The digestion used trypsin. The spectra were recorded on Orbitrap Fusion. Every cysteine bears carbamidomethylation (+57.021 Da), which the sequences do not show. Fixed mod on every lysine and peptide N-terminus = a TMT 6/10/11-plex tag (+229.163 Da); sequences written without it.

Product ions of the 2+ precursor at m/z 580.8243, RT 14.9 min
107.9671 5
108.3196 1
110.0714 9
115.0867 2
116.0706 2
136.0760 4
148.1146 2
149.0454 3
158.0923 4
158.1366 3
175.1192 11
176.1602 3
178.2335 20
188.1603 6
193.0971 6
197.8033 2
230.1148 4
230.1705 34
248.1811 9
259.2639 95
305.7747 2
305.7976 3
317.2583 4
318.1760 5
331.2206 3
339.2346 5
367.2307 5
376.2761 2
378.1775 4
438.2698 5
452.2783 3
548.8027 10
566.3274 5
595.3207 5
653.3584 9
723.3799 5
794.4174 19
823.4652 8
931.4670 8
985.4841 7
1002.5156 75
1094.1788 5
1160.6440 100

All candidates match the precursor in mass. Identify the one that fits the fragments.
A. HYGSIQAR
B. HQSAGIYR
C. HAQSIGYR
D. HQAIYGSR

C fits best.

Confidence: 99%
Annotated peaks:
ion	m/z
y_1	175.12
y_5	595.32
y_6	723.38
y_7	794.42
b_1	367.23
b_2	438.27
b_3	566.33
b_4	653.36
b_6	823.47
y_1-NH3	158.09
y_3-NH3	378.18
b_4-H2O++	318.18
a_1	339.23
precursor	1160.64
Imm-H	110.07
Imm-Y	136.08
tag ion	230.17